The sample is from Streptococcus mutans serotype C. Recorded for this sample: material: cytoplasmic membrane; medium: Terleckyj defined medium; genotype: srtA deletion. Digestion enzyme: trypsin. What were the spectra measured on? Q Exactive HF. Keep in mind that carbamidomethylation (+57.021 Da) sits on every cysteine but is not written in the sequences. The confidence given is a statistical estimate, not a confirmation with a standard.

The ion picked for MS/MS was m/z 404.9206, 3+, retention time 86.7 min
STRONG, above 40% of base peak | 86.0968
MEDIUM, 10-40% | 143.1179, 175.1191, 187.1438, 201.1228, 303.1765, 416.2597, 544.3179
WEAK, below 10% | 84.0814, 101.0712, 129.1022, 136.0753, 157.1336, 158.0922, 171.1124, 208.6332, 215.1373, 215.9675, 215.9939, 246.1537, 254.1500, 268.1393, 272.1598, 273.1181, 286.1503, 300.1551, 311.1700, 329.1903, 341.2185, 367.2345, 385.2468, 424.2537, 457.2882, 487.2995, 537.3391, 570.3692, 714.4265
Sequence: TLGIIGLGAIGAR isolated at M+1
Estimated confidence: 90%
Modified residues: none; Share of listed intensity explained: 78%; Order taken from the database: T1-L2, G6-L7
Explained peaks:
175.1191: y1
246.1537: y2
303.1765: y3
416.2597: y4
208.6332: y4++
487.2995: y5
544.3179: y6
714.4265: y8
215.1373: b2
272.1598: b3
385.2468: b4
158.0922: y1-NH3
286.1503: y3-NH3
254.1500: b3-H2O
367.2345: b4-H2O
537.3391: b6-H2O
187.1438: a2
143.1179: internal-LG-CO
171.1124: internal-LG
341.2185: internal-GIIG
86.0968: immonium L/I